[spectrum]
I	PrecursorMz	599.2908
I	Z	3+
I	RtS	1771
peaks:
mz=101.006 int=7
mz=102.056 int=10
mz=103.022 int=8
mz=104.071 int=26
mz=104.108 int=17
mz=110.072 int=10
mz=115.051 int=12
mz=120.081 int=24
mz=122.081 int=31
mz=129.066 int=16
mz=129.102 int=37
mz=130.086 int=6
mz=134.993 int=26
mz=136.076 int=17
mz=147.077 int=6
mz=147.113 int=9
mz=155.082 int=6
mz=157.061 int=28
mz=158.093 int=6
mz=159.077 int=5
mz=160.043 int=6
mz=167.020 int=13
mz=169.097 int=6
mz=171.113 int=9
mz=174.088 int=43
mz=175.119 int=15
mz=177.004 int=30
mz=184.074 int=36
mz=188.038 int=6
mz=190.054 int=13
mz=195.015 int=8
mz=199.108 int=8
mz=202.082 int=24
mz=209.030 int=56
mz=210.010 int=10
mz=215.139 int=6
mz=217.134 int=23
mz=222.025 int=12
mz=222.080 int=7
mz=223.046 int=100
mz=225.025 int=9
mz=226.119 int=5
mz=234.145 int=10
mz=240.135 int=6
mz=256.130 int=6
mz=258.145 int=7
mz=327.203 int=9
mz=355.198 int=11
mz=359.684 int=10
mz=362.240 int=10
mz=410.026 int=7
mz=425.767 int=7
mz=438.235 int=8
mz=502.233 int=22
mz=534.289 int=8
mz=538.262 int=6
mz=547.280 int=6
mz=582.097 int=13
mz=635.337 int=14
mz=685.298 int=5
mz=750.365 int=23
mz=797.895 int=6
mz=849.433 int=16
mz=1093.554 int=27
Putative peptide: NSPTGVM(+15.99)PFVDTGDKSK
Confidence: very strong, 99%
Modified residues: oxidation on M7
Explained intensity: 37%
Precursor neutral mass: 1794.851 Da
Residues whose order the peaks leave open: N1-S2, P3-M7, P8-F9, G13-D14
Peak annotations:
- 120.081: imm. F
- 129.102: y1-18
- 130.086: y1-17
- 147.113: y1
- 174.088: a2
- 184.074: b2-18
- 202.082: b2
- 234.145: y2
- 240.135: int. TGV-18
- 256.130: int. PTG
- 258.145: int. TGV
- 355.198: int. PTGV
- 362.240: y3
- 502.233: int. PTGVM(+15.99)
- 534.289: y5
- 538.262: b6-18
- 547.280: y10(2+)
- 635.337: y6
- 685.298: b7-18
- 750.365: y7
- 797.895: y15(2+)
- 849.433: y8
- 1093.554: y10

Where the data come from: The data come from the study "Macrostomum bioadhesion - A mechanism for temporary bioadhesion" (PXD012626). Taxonomy: Macrostomum lignano. Experimental condition: strain: DV1. The protein sample was treated with trypsin for digestion. Instrument used: Q Exactive. Fragmentation used: HCD.